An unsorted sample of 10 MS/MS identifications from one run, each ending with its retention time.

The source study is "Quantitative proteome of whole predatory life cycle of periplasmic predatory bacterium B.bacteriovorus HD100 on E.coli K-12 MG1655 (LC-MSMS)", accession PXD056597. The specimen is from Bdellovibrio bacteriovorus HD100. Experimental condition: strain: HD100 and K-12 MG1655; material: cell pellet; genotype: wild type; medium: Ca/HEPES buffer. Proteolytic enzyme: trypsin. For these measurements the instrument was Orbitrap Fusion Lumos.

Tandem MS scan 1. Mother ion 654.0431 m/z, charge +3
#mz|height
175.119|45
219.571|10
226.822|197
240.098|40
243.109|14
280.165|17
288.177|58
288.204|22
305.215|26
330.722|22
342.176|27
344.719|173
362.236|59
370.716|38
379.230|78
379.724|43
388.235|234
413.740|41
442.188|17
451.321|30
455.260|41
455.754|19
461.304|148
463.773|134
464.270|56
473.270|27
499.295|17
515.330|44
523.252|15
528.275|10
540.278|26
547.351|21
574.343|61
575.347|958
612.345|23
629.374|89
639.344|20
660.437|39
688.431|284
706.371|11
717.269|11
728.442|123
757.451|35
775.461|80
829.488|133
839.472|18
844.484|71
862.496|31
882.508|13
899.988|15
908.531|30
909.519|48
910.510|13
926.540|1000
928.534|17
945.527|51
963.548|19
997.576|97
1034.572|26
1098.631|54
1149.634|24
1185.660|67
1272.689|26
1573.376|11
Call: [+304.2071]-GVNISSTAPTVNQVLR (0.99)
Annotated peaks: 175.119 is y1, 288.204 is y2, 515.330 is y4, 629.374 is y5, 728.442 is y6, 829.488 is y7, 926.540 is y8, 463.773 is y8^2, 997.576 is y9, 499.295 is y9^2, 1098.631 is y10, 1185.660 is y11, 1272.689 is y12, 362.236 is b1, 461.304 is b2, 575.347 is b3, 688.431 is b4, 775.461 is b5, 862.496 is b6, 963.548 is b7, 1034.572 is b8, 612.345 is y5-NH3, 908.531 is y8-H2O, 909.519 is y8-NH3, 455.260 is y8-NH3^2, 757.451 is b5-H2O, 844.484 is b6-H2O, 945.527 is b7-H2O, 547.351 is a3, 660.437 is a4, 243.109 is int. NQ, 342.176 is int. VNQ, 540.278 is int. PTVNQ, 639.344 is int. PTVNQV, 305.215 is whole tag
Eluted at 67.4 min

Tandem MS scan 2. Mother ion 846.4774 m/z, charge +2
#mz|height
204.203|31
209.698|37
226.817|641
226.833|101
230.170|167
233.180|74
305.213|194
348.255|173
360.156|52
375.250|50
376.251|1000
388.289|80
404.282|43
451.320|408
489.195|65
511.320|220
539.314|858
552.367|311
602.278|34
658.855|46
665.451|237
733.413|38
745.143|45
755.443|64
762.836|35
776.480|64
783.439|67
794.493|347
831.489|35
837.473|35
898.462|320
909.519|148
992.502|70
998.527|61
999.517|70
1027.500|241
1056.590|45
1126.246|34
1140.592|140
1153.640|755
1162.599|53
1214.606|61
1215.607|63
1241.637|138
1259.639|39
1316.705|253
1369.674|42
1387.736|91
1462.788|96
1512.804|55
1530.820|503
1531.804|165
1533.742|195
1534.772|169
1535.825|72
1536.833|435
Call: [+304.2071]-AYPFDELTK[+304.2071] (0.99)
Annotated peaks: 451.320 is y1, 552.367 is y2, 665.451 is y3, 794.493 is y4, 909.519 is y5, 1056.590 is y6, 1153.640 is y7, 1316.705 is y8, 658.855 is y8^2, 376.251 is b1, 539.314 is b2, 783.439 is b4, 898.462 is b5, 1027.500 is b6, 1140.592 is b7, 1241.637 is b8, 776.480 is y4-H2O, 348.255 is a1, 511.320 is a2, 755.443 is a4, 837.473 is prec-H2O^2, 360.156 is int. PFD, 489.195 is int. PFDE, 602.278 is int. PFDEL, 305.213 is whole tag
Eluted at 75.9 min

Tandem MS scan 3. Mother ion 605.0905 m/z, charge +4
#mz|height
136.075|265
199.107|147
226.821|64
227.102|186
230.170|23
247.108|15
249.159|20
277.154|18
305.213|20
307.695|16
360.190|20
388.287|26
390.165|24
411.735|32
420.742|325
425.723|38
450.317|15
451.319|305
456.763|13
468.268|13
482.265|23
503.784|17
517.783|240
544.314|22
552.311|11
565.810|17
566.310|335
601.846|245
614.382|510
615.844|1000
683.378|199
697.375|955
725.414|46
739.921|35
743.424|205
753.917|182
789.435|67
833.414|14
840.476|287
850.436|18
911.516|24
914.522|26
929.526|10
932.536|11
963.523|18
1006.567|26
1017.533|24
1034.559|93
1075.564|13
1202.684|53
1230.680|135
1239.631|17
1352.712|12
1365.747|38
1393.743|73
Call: [+304.2071]-MREEIAPVYLAPEYK[+304.2071] (0.99)
Annotated peaks: 451.319 is y1, 614.382 is y2, 307.695 is y2^2, 743.424 is y3, 840.476 is y4, 420.742 is y4^2, 911.516 is y5, 850.436 is b4, 425.723 is b4^2, 963.523 is b5, 482.265 is b5^2, 1034.559 is b6, 517.783 is b6^2, 566.310 is b7^2, 1230.680 is b8, 615.844 is b8^2, 1393.743 is b9, 697.375 is b9^2, 753.917 is b10^2, 789.435 is b11^2, 725.414 is y3-H2O, 411.735 is y4-H2O^2, 833.414 is b4-NH3, 1017.533 is b6-NH3, 1006.567 is a6, 1202.684 is a8, 1365.747 is a9, 199.107 is int. PE-CO, 227.102 is int. PE, 249.159 is int. YL-CO, 277.154 is int. YL, 360.190 is int. PVY, 390.165 is int. PEY, 544.314 is int. PVYLA, 136.075 is immonium Y, 305.213 is whole tag
Eluted at 73.7 min

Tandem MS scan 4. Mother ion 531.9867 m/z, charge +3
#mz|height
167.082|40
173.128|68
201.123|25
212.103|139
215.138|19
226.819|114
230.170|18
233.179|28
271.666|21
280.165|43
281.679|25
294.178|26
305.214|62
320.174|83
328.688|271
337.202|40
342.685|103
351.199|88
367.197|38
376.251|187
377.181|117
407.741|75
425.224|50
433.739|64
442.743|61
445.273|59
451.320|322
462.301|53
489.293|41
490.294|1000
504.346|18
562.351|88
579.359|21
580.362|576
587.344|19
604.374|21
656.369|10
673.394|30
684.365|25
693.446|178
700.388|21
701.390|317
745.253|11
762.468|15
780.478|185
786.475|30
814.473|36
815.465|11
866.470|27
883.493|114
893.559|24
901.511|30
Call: [+304.2071]-ANPNLSIEK[+304.2071] (0.99)
Annotated peaks: 451.320 is y1, 580.362 is y2, 693.446 is y3, 780.478 is y4, 893.559 is y5, 376.251 is b1, 490.294 is b2, 587.344 is b3, 701.390 is b4, 814.473 is b5, 901.511 is b6, 562.351 is y2-H2O, 281.679 is y2-H2O^2, 762.468 is y4-H2O, 684.365 is b4-NH3, 883.493 is b6-H2O, 462.301 is a2, 673.394 is a4, 786.475 is a5, 173.128 is int. LS-CO, 201.123 is int. LS, 212.103 is int. NP, 305.214 is whole tag
Eluted at 56.5 min

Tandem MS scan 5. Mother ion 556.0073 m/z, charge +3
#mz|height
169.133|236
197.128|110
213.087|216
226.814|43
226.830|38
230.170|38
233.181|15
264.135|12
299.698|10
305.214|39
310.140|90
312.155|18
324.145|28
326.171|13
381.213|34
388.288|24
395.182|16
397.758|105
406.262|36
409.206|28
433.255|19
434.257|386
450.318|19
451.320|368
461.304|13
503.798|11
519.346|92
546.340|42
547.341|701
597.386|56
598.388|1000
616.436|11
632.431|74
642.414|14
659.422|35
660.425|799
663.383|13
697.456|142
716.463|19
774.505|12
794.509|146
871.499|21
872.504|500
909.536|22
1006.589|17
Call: [+304.2071]-EIIPDPVFK[+304.2071] (0.99)
Annotated peaks: 451.320 is y1, 598.388 is y2, 299.698 is y2^2, 697.456 is y3, 794.509 is y4, 397.758 is y4^2, 909.536 is y5, 1006.589 is y6, 503.798 is y6^2, 434.257 is b1, 547.341 is b2, 660.425 is b3, 872.504 is b5, 642.414 is b3-H2O, 406.262 is a1, 519.346 is a2, 632.431 is a3, 169.133 is int. PV-CO, 197.128 is int. PV, 213.087 is int. PD, 310.140 is int. PDP, 312.155 is int. DPV, 326.171 is int. IPD, 409.206 is int. PDPV, 305.214 is whole tag
Eluted at 81.7 min

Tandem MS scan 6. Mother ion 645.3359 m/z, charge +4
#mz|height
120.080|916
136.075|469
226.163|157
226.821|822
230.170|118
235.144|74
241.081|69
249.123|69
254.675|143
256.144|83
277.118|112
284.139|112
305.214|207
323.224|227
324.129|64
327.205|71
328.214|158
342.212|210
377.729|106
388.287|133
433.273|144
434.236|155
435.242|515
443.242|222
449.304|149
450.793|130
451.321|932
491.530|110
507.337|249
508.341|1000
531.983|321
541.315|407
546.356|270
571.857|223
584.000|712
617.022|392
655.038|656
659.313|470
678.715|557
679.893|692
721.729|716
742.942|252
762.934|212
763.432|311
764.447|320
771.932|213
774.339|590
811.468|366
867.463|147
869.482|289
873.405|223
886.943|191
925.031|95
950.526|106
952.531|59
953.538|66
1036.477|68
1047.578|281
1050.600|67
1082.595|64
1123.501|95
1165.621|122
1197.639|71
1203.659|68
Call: [+304.2071]-YK[+304.2071]IESEPSYVDGYYTR (0.99)
Annotated peaks: 659.313 is y5, 774.339 is y6, 873.405 is y7, 1036.477 is y8, 1123.501 is y9, 450.793 is b2^2, 507.337 is b3^2, 571.857 is b4^2, 679.893 is b6^2, 771.932 is b8^2, 762.934 is b8-H2O^2, 136.075 is immonium Y, 305.214 is whole tag, 763.432 is b8-H2O^2 13C
Eluted at 62.1 min

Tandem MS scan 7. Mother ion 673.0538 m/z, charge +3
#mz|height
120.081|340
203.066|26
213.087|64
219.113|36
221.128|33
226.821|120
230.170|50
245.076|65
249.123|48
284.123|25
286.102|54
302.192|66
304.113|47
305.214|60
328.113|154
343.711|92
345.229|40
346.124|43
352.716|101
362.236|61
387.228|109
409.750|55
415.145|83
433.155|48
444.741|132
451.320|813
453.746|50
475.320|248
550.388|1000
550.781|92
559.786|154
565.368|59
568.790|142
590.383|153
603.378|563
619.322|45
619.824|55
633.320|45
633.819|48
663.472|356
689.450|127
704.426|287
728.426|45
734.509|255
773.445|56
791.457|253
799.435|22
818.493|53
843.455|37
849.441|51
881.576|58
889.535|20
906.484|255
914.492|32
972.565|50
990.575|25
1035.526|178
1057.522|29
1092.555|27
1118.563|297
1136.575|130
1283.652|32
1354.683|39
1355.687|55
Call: [+304.2071]-GLQTSDETFAIVK[+304.2071] (0.99)
Annotated peaks: 451.320 is y1, 550.388 is y2, 663.472 is y3, 734.509 is y4, 881.576 is y5, 362.236 is b1, 475.320 is b2, 603.378 is b3, 704.426 is b4, 791.457 is b5, 906.484 is b6, 1035.526 is b7, 1136.575 is b8, 1283.652 is b9, 1354.683 is b10, 773.445 is b5-H2O, 1118.563 is b8-H2O, 203.066 is int. SD, 219.113 is int. FA, 221.128 is int. TF-CO, 245.076 is int. DE, 249.123 is int. TF, 286.102 is int. TSD-H2O, 304.113 is int. TSD, 328.113 is int. DET-H2O, 346.124 is int. DET, 433.155 is int. TSDE, 120.081 is immonium F, 305.214 is whole tag, 1355.687 is b10 13C
Probable co-eluting peptide: [+304.2071]-TIAVEATLADYNK[+304.2071], charge 3, m/z 673.05; its peaks: 590.383 is b3, 689.450 is b4, 728.426 is y3, 818.493 is b5, 843.455 is y4, 889.535 is b6, 914.492 is y5, 990.575 is b7
Eluted at 73.8 min

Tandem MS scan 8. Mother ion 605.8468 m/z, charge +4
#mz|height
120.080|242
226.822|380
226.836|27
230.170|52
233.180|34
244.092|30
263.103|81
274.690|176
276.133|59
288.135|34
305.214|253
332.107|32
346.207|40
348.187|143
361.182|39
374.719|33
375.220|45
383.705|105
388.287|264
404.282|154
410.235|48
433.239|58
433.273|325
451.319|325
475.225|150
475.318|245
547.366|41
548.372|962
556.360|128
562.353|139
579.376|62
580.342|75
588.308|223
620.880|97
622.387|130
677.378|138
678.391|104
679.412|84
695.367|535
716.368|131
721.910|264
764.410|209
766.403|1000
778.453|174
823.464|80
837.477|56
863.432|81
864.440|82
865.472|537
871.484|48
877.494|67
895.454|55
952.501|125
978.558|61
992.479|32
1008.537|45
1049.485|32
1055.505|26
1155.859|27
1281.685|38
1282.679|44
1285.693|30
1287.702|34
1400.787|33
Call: [+304.2071]-QFDAVLSDEK[+304.2071]MPK[+304.2071] (0.99)
Annotated peaks: 451.319 is y1, 548.372 is y2, 274.690 is y2^2, 679.412 is y3, 556.360 is y4^2, 620.880 is y5^2, 678.391 is y6^2, 721.910 is y7^2, 778.453 is y8^2, 433.273 is b1, 580.342 is b2, 695.367 is b3, 766.403 is b4, 865.472 is b5, 978.558 is b6, 871.484 is b10^2, 837.477 is a5, 263.103 is int. FD, 332.107 is int. SDE, 562.353 is int. EK[+304.2071], 677.378 is int. DEK[+304.2071], 764.410 is int. SDEK[+304.2071], 120.080 is immonium F, 305.214 is whole tag
Probable co-eluting peptide: [+304.2071]-VAFSGGEFQLNADR, charge 3, m/z 605.65; its peaks: 361.182 is y3, 475.225 is y4, 475.318 is b2, 588.308 is y5, 622.387 is b3, 716.368 is y6, 823.464 is b6, 863.432 is y7, 952.501 is b7, 992.479 is y8
Eluted at 71.3 min

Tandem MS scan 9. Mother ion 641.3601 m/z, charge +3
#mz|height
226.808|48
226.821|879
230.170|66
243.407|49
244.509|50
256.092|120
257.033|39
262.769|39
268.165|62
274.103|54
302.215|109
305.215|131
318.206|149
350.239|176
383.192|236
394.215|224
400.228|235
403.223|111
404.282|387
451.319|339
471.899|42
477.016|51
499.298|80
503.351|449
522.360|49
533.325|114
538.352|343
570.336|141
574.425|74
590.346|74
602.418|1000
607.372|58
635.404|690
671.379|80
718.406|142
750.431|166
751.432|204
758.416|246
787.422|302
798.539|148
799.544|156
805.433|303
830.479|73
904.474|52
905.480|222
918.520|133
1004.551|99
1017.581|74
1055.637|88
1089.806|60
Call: [+304.2071]-VEGQSIVFSTAVPAGR (0.99)
Annotated peaks: 400.228 is y4, 499.298 is y5, 570.336 is y6, 671.379 is y7, 758.416 is y8, 905.480 is y9, 1004.551 is y10, 404.282 is b1, 533.325 is b2, 590.346 is b3, 718.406 is b4, 805.433 is b5, 918.520 is b6, 1017.581 is b7, 787.422 is b5-H2O, 268.165 is int. AVP, 305.215 is whole tag
Probable co-eluting peptide: [+304.2071]-VVVPVADSVDPSK[+304.2071], charge 3, m/z 640.72; its peaks: 451.319 is y1, 503.351 is b2, 538.352 is y2, 602.418 is b3, 635.404 is y3, 750.431 is y4, 798.539 is b5
Eluted at 69.2 min

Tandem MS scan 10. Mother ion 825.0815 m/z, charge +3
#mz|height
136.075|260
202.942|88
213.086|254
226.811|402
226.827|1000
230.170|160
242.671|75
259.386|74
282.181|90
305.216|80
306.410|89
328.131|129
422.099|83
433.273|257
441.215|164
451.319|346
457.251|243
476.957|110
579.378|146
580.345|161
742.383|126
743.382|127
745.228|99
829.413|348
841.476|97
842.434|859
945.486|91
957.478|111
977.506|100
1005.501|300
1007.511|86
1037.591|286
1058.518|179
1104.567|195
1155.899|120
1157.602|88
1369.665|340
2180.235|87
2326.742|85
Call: [+304.2071]-QFFDYVPDVTQSAVDNAPR (0.99)
Annotated peaks: 457.251 is y4, 742.383 is y7, 829.413 is y8, 957.478 is y9, 1058.518 is y10, 1157.602 is y11, 1369.665 is y13, 433.273 is b1, 580.345 is b2, 842.434 is b4, 1005.501 is b5, 1104.567 is b6, 977.506 is a5, 213.086 is int. PD, 136.075 is immonium Y, 305.216 is whole tag
Eluted at 83.5 min